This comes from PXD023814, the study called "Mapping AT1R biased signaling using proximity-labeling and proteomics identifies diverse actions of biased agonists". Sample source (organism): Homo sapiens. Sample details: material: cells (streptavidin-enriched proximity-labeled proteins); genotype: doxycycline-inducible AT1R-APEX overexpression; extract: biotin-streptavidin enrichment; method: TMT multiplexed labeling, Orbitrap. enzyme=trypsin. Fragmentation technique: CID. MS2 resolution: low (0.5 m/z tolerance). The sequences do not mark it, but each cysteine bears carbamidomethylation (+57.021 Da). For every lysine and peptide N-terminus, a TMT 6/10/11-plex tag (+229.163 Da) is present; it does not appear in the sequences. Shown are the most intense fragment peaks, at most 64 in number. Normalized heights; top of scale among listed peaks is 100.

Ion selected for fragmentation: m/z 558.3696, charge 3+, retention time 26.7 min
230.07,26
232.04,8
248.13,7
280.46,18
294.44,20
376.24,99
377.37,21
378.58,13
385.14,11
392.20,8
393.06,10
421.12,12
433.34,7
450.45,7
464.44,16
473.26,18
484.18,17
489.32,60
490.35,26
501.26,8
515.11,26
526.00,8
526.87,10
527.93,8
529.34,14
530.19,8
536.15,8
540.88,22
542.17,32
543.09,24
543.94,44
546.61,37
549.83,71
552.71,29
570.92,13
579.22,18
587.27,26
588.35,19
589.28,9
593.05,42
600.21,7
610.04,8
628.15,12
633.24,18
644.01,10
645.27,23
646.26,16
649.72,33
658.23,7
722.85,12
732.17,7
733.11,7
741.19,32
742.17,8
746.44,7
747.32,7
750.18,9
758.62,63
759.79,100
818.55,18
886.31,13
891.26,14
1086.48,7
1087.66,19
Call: KPVGSTGVIK 99%
Formula: C68[13C]12H140N15[15N]3O19 | Calculated monoisotopic mass: 1672.0856 Da | Explained intensity: 35% | Cleavages seen: 7 of 9 | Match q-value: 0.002 | Protein's organism: Homo sapiens | Specificity: one end was not made by the enzyme | Order not shown by the fragments: P2-V3, G4-S5
Labelled peaks:
* 376.24 = y1
* 377.37 = y1 iso1
* 392.20 = b3++
* 464.44 = b5++
* 489.32 = y2
* 490.35 = y2 iso1
* 515.11 = b6++
* 543.94 = y9++
* 587.27 = b1
* 588.35 = y3
* 589.28 = y3 iso1
* 593.05 = b8++
* 645.27 = y4
* 649.72 = b9++
* 746.44 = y5
* 1086.48 = y9